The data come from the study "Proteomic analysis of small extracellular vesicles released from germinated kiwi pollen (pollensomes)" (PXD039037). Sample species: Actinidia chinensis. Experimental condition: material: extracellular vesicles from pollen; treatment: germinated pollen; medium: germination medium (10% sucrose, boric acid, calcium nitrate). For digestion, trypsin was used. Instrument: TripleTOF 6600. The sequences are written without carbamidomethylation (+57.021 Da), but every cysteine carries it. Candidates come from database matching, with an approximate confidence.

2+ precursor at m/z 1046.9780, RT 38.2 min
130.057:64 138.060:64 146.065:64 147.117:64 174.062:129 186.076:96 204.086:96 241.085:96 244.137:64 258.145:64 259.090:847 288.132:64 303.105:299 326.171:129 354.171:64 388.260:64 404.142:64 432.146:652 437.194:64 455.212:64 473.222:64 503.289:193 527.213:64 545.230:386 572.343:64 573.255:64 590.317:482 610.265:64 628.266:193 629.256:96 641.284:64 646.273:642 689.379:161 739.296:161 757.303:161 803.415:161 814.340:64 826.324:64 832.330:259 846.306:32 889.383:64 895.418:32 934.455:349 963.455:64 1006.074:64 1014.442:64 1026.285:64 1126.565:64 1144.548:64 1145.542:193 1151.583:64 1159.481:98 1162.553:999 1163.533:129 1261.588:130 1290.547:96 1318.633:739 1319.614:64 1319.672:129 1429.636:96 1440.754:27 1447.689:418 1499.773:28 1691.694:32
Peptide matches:
1) [Acetyl]-MEEITEGVNNMNVSDLQK - very strong
Mods: acetylation on the N-terminus; Error: -1.8 ppm; Matched intensity: 67%; Backbone bonds with an ion: 14 of 17
Peak identities:
| m/z | ion |
|---|---|
| 1162.553 | y(10) |
| 1318.633 | y(12) |
| 432.146 | b(3) |
| 646.273 | b(5) |
| 590.317 | y(5) |
| 1447.689 | y(13) |
| 545.230 | b(4) |
| 934.455 | y(8) |
| 303.105 | b(2) |
| 832.330 | b(7) |
| 628.266 | b(5)-H2O |
| 503.289 | y(4) |
| 1145.542 | y(10)-NH3 |
| 689.379 | y(6) |
| 757.303 | b(6)-H2O |
| 803.415 | y(7) |
| 174.062 | b(1) |
| 1159.481 | b(10) |
| 1290.547 | b(11) |
| 146.065 | a(1) |
| 258.145 | y(2)-NH3 |
| 388.260 | y(3) |
| 404.142 | a(3) |
| 473.222 | internal EEIT |
| 527.213 | b(4)-H2O |
| 814.340 | b(7)-H2O |
| 1144.548 | y(10)-H2O |